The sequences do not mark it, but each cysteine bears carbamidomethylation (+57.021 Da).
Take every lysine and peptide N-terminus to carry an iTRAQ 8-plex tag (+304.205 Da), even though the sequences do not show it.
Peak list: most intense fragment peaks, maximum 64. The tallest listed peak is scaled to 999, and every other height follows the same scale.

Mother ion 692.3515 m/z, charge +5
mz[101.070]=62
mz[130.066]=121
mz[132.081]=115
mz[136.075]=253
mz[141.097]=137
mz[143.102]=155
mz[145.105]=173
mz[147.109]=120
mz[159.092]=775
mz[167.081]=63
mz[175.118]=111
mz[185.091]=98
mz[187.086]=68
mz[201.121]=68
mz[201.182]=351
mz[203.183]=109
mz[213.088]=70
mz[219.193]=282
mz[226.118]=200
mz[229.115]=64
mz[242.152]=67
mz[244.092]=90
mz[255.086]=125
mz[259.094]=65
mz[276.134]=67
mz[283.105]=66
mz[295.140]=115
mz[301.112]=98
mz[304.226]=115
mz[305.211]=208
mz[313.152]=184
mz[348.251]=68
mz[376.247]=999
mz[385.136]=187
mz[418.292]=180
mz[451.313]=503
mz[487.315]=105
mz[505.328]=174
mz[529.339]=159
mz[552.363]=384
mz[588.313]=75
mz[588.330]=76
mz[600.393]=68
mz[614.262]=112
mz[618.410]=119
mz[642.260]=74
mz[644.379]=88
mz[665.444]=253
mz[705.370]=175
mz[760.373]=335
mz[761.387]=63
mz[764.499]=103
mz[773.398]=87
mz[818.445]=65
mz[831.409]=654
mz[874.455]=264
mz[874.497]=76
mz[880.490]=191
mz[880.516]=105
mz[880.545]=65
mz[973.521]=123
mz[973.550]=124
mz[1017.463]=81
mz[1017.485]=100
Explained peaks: 101.070 -> imm. Q | 136.075 -> imm. Y | 159.092 -> imm. W | 167.081 -> int(SP-18) | 185.091 -> int(SP) | 201.121 -> int(VE-28) | 213.088 -> int(PN[Deamidated]) | 229.115 -> int(VE) | 244.092 -> int(GDA) | 276.134 -> int(GAF) | 305.211 -> cleaved tag | 348.251 -> a_1 | 376.247 -> b_1 | 451.313 -> y_1 | 552.363 -> y_2 | 588.330 -> b_3 | 665.444 -> y_3 | 760.373 -> b_5 | 831.409 -> b_6 | 1017.485 -> b_7
Peptide call: APN[Deamidated]GDAWVEANGQQYSPSQIGAFVLTK (probable)
Molecular formula: C141[13C]14H237N39[15N]2O48
Precursor mass error: -16.3 ppm
Bonds covered: 8 of 26
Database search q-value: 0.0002
Precursor neutral mass: 3456.721 Da
Residues the ladder does not order: P2-N3, G4-D5, V8-V24

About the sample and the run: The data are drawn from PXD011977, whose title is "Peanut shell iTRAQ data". Derived from Arachis hypogaea. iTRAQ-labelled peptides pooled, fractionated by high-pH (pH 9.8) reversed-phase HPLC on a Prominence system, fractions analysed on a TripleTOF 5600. The sample: run type: fraction series; material: shell; extract: high-pH reversed-phase peptide fraction; itraq channels: mixed treatment conditions. The digest was prepared with trypsin. Instrument for these spectra: TripleTOF 5600.